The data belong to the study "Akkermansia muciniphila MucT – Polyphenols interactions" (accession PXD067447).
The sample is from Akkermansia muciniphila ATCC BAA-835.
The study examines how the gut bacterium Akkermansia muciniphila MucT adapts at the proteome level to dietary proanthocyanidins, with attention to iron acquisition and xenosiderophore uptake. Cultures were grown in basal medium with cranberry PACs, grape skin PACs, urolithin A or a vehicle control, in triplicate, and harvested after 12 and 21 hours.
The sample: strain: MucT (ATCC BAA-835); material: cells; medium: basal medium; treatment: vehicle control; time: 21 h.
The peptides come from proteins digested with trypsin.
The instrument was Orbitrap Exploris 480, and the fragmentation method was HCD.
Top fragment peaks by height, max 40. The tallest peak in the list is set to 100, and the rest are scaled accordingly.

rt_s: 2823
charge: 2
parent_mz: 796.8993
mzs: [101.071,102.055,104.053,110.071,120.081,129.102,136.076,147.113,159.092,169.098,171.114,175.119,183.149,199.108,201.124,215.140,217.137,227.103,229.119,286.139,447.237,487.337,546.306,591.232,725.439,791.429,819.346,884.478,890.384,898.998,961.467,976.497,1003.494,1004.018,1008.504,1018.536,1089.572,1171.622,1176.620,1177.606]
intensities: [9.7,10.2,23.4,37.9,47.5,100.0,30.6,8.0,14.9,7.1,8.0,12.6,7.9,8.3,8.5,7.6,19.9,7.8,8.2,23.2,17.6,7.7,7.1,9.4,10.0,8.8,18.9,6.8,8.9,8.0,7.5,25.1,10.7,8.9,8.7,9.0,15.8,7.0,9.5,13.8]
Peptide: IGDMSLGEMLVNWK [99%]
Modifications: none
Chemical formula: C70H113N17O21S2
Calculated monoisotopic mass: 1591.7738 Da
Precursor error: +6.4 ppm
Share of listed intensity explained: 42%
Bonds covered: 8 of 13
Species: Akkermansia muciniphila
Neutral mass: 1591.784 Da
Residues the ladder does not order: I1-G2, G7-L10, N12-W13
Peaks accounted for: y_1-H2O at 129.102, y_8 at 976.497, imm(M) at 104.053, b_3 at 286.139, y_3 at 447.237, y_9 at 1089.572, imm(W) at 159.092, imm(E) at 102.055, y_10 at 1176.620, y_1 at 147.113, b_2 at 171.114, y_4 at 546.306